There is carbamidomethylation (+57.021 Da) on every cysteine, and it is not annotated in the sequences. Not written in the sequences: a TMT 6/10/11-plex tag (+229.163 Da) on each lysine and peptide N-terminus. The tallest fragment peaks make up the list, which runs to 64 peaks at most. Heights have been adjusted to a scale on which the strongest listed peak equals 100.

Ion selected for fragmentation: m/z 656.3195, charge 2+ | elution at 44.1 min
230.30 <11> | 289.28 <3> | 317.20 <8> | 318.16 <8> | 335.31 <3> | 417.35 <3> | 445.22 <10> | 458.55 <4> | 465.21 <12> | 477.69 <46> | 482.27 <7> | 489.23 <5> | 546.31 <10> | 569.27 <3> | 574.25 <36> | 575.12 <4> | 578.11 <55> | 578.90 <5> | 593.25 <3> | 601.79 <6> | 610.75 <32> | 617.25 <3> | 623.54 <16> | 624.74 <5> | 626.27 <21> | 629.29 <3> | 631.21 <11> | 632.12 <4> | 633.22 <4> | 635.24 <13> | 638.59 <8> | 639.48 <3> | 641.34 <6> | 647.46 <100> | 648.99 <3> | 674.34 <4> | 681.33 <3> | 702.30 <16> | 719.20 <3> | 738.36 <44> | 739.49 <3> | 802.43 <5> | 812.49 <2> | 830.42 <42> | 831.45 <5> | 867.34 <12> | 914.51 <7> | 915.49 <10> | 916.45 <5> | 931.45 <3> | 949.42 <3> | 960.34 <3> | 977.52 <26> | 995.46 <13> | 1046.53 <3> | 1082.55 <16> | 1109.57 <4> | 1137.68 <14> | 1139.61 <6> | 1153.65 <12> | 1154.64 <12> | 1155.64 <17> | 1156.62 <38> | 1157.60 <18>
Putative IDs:
#1 SQEGAQFCR - 99%
Modified residues: only the fixed ones
Precursor error: +0.3 ppm
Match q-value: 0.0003
Fragment annotation: 289.28 [a1+], 317.20 [b1+], 318.16 [y2-NH3+], 335.31 [y2+], 417.35 [a2+], 445.22 [b2+], 465.21 [y3-NH3+], 482.27 [y3+], 546.31 [a3+], 574.25 [b3+], 575.12 [b3+ iso1], 593.25 [y4-NH3+], 631.21 [b4+], 632.12 [b4+ iso1], 647.46 [p-H2O++], 674.34 [a5+], 681.33 [y5+], 702.30 [b5+], 738.36 [y6+], 739.49 [y6+ iso1], 802.43 [a6+], 812.49 [b6-H2O+], 830.42 [b6+], 831.45 [b6+ iso1], 867.34 [y7+], 960.34 [b7-NH3+], 977.52 [b7+], 995.46 [y8+], 1109.57 [a8+], 1137.68 [b8+]

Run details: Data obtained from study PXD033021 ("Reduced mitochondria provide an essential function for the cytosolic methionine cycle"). Source species: Paratrimastix pyriformis. Conditions of this sample: material: cells; tmt channels: differential centrifugation subcellular fractions (LOPIT). Digestion: trypsin. Mass spectrometer: Orbitrap Fusion. Fragmentation method: CID. MS2 resolution: low (0.5 m/z tolerance).